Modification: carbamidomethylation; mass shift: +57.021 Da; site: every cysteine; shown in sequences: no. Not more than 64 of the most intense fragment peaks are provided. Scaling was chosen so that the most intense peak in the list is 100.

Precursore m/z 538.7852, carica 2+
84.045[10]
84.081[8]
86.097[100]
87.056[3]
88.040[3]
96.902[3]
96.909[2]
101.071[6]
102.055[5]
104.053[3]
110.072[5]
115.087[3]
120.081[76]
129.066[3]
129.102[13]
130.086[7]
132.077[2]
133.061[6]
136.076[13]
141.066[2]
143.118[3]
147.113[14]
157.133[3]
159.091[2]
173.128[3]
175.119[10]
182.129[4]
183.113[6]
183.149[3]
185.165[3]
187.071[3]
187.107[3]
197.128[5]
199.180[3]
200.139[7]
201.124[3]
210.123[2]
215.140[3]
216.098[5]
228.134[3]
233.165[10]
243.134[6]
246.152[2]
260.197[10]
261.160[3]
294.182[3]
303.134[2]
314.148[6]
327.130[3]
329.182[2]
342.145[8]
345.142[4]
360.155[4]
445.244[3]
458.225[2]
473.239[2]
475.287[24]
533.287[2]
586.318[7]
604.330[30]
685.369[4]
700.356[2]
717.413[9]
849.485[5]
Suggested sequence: [-17.0265]-QTFLESQLK (99%)
Mods: cyclisation to pyroglutamate on the N-terminus
Formula: C49H77N11O16
Precursor mass error: +0.8 ppm
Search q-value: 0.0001
Observed mass: 1075.556 Da
Order taken from the database: Q1-F3, S6-Q7
Peak assignments:
84.045	a1
84.081	K-NH3 immonium
86.097	L/I immonium
101.071	Q immonium
102.055	E immonium
120.081	F immonium
129.102	y1-H2O
130.086	y1-NH3
147.113	y1
215.140	internal LE-CO
216.098	internal SQ
233.165	internal FL-CO
243.134	internal LE
260.197	y2
261.160	internal FL
327.130	internal ESQ-H2O
329.182	internal SQL
342.145	b3-H2O
345.142	internal ESQ
360.155	b3
445.244	a4
458.225	internal LESQ
473.239	b4
475.287	y4
586.318	y5-H2O
604.330	y5
717.413	y6

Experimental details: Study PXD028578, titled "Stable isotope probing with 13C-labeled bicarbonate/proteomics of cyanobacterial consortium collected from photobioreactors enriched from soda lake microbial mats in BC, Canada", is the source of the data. Sample details: organism: cyanobacterial consortium (Candidatus Phormidium alkaliphilum with heterotrophic bacteria); material: cell pellet; treatment: 13C-bicarbonate (2% 13C); setting: stirred photobioreactor, 16:8 h light:dark. Proteins were subjected to digestion with trypsin. The peptide ions were fragmented by HCD; the mass spectrometer was Q Exactive.